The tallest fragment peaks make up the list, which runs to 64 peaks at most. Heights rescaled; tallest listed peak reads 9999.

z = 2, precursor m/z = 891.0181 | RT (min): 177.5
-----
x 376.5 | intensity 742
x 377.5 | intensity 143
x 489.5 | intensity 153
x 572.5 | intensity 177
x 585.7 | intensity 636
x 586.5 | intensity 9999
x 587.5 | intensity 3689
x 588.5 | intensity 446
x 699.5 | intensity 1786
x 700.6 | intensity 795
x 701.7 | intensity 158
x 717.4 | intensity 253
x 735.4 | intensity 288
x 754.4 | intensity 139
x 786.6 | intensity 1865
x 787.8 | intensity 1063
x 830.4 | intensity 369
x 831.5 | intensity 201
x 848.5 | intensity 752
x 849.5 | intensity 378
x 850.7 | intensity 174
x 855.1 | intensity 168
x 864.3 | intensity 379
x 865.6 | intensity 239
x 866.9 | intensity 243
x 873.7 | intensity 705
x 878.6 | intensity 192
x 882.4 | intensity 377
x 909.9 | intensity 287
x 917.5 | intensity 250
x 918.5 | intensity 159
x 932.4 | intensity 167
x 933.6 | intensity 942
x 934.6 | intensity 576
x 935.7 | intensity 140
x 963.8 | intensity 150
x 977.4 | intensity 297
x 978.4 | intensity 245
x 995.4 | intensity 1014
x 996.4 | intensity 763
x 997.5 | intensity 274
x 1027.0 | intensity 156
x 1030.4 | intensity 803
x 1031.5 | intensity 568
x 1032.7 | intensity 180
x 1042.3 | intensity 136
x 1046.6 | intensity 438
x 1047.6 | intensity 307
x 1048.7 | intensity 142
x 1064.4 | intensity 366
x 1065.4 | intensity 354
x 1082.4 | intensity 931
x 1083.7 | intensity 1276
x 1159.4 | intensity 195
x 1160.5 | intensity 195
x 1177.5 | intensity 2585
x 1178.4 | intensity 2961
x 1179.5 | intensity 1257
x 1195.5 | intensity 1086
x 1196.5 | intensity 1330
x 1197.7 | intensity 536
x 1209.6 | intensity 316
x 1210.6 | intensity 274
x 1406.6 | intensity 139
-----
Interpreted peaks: y1 (376.5); y1 iso1 (377.5); y3 (586.5); y3 iso1 (587.5); y4 (699.5); y4 iso1 (700.6); b6 (735.4); y5 (786.6); b7-18 (830.4); b7-18 iso1 (831.5); b7 (848.5); b7 iso1 (849.5); y6 (933.6); y6 iso1 (934.6); b8-18 (977.4); b8 (995.4); b8 iso1 (996.4); y7 (1046.6); y7 iso1 (1047.6); b9-18 (1064.4); b9 (1082.4); b10-18 (1177.5); b10 (1195.5); y8 (1209.6); y8 iso1 (1210.6)
Best match: SLEEIYLFSLPIK(tmt) (confident)
Formula: C83[13C]4H138N15[15N]O23
Calculated mass: 1780.0225 Da
Precursor mass error: -0.5 ppm
Explained intensity: 64%
Cleavages seen: 7 of 12
Observed mass: 1780.022 Da
Residues whose order the peaks leave open: S1-I5, P11-I12

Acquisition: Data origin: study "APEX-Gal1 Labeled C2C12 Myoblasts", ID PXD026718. The sample was taken from Mus musculus. The study looks for cell-surface interaction partners of the glycan binding protein galectin-1 in mouse myoblasts, since these interactions influence myogenic differentiation. A proximity labeling (APEX) galectin-1 construct biotinylated nearby proteins, which were enriched on streptavidin and quantified by TMT-multiplexed LC-MS/MS. Sample conditions: strain: C2C12; material: myoblast cells; treatment: APEX-galectin-1 proximity labeling; extract: streptavidin enrichment of biotinylated proteins. Proteolysis: trypsin. Mass spectrometer Orbitrap Fusion, fragmentation CID. Fragment m/z values are accurate only to about 0.5.